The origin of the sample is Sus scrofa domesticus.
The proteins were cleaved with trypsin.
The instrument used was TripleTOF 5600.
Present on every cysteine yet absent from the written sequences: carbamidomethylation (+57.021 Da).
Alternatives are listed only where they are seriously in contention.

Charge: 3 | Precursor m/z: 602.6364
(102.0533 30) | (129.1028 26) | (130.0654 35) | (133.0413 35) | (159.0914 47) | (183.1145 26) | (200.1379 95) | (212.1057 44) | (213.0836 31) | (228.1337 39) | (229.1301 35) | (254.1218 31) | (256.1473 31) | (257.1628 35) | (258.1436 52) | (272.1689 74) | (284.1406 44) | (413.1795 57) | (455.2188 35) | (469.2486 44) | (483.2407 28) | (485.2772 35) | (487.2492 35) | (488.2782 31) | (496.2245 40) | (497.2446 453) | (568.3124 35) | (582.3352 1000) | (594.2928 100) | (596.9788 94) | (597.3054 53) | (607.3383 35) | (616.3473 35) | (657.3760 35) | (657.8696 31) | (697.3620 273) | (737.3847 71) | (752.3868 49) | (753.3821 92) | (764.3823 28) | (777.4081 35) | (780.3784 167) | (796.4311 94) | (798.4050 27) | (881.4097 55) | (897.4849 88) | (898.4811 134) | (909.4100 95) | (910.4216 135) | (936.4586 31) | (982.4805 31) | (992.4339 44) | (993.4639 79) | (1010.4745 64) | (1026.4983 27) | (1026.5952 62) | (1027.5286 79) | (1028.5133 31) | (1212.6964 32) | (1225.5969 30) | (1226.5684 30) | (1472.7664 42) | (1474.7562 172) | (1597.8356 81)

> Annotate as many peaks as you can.
272.1689 = y2 +PR, 485.2772 = y4 +NV, 582.3352 = y5 +P, 697.3620 = y6 +D, 796.4311 = y7 +V, 897.4849 = y8 +T, 497.2446 = b4, 594.2928 = b5 +P, 780.3784 = b6 +W, 909.4100 = b7 +E, 455.2188 = b7^2+, 1010.4745 = b8 +T, 254.1218 = b2-17, 469.2486 = a4, 752.3868 = a6, 284.1406 = PW internal, 413.1795 = EPW internal, 102.0533 = imm E, 159.0914 = imm W

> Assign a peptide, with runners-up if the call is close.
RNPEPWETVDPNVPR
Conf.: high, 99%

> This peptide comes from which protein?
Normal mucosa of esophagus-specific gene 1 protein (A0A8D1GCT8), residues 90 to 104 (not unique: other genes encoding it, 3).